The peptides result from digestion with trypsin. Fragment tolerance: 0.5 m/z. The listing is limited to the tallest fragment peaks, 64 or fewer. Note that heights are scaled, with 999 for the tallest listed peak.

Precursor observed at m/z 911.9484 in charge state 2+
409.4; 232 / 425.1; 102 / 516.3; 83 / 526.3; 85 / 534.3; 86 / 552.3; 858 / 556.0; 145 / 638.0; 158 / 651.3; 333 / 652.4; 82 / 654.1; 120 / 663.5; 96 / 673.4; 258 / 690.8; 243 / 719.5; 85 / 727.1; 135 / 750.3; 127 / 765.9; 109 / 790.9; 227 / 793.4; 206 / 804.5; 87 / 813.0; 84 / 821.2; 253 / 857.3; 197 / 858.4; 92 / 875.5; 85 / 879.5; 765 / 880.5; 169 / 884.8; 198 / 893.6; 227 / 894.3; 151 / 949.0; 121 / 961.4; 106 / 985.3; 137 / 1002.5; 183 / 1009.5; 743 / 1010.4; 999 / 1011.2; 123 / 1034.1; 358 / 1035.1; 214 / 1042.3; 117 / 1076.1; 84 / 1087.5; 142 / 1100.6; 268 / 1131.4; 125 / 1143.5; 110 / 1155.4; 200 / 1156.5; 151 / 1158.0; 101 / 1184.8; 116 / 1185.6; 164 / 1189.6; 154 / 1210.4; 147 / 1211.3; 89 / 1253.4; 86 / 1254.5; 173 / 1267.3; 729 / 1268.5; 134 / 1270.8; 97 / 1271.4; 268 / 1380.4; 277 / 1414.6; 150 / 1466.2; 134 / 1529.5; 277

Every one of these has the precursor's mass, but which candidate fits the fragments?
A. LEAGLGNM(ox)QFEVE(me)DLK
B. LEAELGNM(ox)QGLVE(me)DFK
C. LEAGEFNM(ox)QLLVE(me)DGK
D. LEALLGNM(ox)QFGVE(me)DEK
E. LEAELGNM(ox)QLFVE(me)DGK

LEAELGNM(ox)QGLVE(me)DFK, listed as B.

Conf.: 0.85
Labelled peaks: 552.3: y4, 1267.3: y11, 651.3: y5, 1529.5: b14, 1380.4: y12, 1271.4: b12, 821.2: y7, 690.8: y12++, 790.9: y14++, 1155.4: b11-NH3, 1254.5: b12-NH3, 1156.5: b11-NH3 isotope, 1414.6: b13, 1210.4: y10, 556.0: b5, 985.3: b9-NH3, 727.1: b7, 1268.5: y11 isotope, 1042.3: b10-NH3, 425.1: b4-H2O, 1211.3: y10 isotope, 1253.4: b12-H2O, 652.4: y5 isotope